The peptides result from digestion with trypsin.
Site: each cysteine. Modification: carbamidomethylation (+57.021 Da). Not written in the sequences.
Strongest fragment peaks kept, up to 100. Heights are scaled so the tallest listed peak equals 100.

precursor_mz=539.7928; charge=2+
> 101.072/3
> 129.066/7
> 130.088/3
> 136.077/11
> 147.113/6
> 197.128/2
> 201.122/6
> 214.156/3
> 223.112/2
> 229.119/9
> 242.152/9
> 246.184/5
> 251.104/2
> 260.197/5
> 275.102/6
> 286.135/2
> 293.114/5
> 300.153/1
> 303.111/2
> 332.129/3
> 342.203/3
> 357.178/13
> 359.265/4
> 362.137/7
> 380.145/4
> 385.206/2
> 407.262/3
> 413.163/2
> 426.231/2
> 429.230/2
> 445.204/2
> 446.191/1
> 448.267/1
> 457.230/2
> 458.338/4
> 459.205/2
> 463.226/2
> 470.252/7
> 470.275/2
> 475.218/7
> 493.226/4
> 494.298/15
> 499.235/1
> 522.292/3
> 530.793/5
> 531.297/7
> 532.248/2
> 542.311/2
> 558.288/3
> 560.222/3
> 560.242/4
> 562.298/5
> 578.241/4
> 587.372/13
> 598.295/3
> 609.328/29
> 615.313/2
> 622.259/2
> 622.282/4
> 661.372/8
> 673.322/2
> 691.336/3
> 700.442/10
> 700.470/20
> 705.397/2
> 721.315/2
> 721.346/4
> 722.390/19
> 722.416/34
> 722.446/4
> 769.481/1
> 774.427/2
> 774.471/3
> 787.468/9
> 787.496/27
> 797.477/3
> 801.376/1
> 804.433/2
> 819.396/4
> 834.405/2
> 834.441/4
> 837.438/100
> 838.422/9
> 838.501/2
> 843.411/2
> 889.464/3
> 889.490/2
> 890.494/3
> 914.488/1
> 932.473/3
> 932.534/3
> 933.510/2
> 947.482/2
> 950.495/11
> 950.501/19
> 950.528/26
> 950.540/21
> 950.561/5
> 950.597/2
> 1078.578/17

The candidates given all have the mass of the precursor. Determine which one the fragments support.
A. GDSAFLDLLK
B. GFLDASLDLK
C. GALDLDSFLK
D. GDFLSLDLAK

GALDLDSFLK, candidate C. In terms of matched b and y ions, the counts are 4 for A, 4 for B, 14 for C and 2 for D.

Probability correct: 0.99
Identified fragments: y1 147.113, y2 260.197, y3 407.262, y4 494.298, y5 609.328, y6 722.416, y7 837.438, y8 950.528, b2 129.066, b3 242.152, b4 357.178, b5 470.252, b8 819.396, b9 932.473, y1-17 130.088, y8-17 933.510, b8-18 801.376, a2 101.072, a3 214.156, parent-18^2 530.793, parent 1078.578, internal-LD-28 201.122, internal-LD 229.119, internal-LDL 342.203, internal-LDLD 457.230